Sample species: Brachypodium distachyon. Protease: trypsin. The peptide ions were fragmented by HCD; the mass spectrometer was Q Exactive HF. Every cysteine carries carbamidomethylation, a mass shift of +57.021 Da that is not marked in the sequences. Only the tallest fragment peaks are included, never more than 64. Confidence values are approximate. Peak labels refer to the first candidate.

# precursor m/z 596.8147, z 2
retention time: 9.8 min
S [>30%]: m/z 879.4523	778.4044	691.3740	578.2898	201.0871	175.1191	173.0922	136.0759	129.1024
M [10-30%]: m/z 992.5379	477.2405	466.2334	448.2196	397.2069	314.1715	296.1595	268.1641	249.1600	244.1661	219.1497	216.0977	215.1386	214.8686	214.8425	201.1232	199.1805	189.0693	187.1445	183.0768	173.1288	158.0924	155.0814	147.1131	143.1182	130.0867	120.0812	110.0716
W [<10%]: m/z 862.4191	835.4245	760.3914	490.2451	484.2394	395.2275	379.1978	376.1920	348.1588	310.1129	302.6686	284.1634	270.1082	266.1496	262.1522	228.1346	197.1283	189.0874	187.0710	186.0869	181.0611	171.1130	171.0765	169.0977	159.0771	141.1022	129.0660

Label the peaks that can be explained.
158.0924 y1-NH3
171.0765 internal TS-H2O
173.0922 a2
173.1288 internal SI-CO
175.1191 y1
183.0768 b2-H2O
187.1445 internal IT-CO
189.0874 internal TS
197.1283 internal IT-H2O
201.0871 b2
201.1232 internal SI
215.1386 internal IT
216.0977 internal TN
262.1522 y2
296.1595 b3-H2O
314.1715 b3
376.1920 y3
397.2069 b4-H2O
477.2405 y4
484.2394 b5-H2O
578.2898 y5
691.3740 y6
760.3914 y7-H2O
778.4044 y7
862.4191 y8-NH3
879.4523 y8
992.5379 y9

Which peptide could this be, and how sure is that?
1. EAITSITTNSR [0.99]

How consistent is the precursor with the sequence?
Compared with the calculated m/z (596.8120), the error amounts to +4.5 ppm.

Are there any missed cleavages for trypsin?
Count: 0.